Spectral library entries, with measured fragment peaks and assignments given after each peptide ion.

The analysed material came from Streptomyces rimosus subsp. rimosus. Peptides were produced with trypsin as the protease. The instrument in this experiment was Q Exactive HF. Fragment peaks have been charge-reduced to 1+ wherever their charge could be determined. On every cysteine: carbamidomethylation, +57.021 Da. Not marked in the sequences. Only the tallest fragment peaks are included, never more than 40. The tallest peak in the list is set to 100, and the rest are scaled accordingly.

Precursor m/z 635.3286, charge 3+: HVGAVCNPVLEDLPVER
136.076 16
143.118 8
157.134 9
169.134 17
172.116 9
175.119 28 y1
185.129 8
217.137 35
228.135 8 int(VGA)
245.132 11
275.081 8 int(CN)
300.157 8
365.193 13 b4
448.234 8
464.263 21 b5
500.284 35 y4
561.321 11
613.368 43 y5
617.344 18
624.293 20 b6
632.354 11
647.327 13
671.390 15
728.395 26 y6
738.335 100 b7
746.399 20
768.372 11
799.433 9
835.387 8 b8
839.419 10 y7-H2O
857.438 34 y7
861.426 26
889.438 8
934.459 16 b9
970.522 85 y8
985.528 8
1024.490 52
1166.644 8 y10
1520.716 10
1657.771 9
Posterior probability: 0.99

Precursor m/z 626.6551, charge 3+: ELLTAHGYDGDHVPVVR
143.118 7
147.113 5
171.113 12
175.120 20 y1
187.145 11
195.088 5 int(HG)
197.129 12 int(VP)
215.140 35 a2
229.121 9
229.155 53
243.134 19 b2
270.182 19
272.173 9
371.229 6
399.225 11
415.275 7
416.278 7
453.285 6 y4-NH3
470.310 100 y4
569.379 14 y5
645.230 7
660.352 13
706.439 17 y6
741.431 6
761.876 8 y14++
762.390 7
878.489 15 y8
928.515 6
993.516 7 y9
1038.507 8
1154.516 13 b11-H2O
1172.525 18 b11
1213.600 36 y11
1263.583 7
1281.587 7 a12
1291.585 7 b12-H2O
1309.585 6 b12
1350.658 33 y12
1421.697 12 y13
1635.836 11 y15
Posterior probability: 0.99